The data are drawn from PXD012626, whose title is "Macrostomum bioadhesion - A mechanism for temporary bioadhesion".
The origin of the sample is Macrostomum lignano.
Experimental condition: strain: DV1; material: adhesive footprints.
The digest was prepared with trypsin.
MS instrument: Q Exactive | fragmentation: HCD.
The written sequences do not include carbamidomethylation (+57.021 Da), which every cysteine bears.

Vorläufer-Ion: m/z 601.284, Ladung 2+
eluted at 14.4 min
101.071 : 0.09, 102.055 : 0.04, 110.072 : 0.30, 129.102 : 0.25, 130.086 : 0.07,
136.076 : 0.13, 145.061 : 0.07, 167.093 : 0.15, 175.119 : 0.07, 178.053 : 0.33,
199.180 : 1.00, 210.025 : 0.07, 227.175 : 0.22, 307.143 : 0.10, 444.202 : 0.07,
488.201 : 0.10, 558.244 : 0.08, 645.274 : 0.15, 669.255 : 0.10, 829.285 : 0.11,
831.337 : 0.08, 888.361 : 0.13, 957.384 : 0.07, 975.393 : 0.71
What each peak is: y2+ = 307.14, y3+ = 444.20, y5+ = 558.24, y6+ = 645.27, y8+ = 831.34, y9+ = 888.36, y10+ = 975.39, y10++ = 488.20, b2+ = 227.18, y1-H2O+ = 129.10, y1-NH3+ = 130.09, y10-H2O+ = 957.38, a2+ = 199.18, int(SG) = 145.06, immonium E = 102.06, immonium H = 110.07
Proposed peptide: LISGGESGGHCK
How sure: very high
Modified residues: only the fixed ones; Elemental formula: C48H80N16O18S; Monoisotopic mass: 1200.5557 Da; Cleavages seen: 7 of 11; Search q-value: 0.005; Measured neutral mass: 1200.553 Da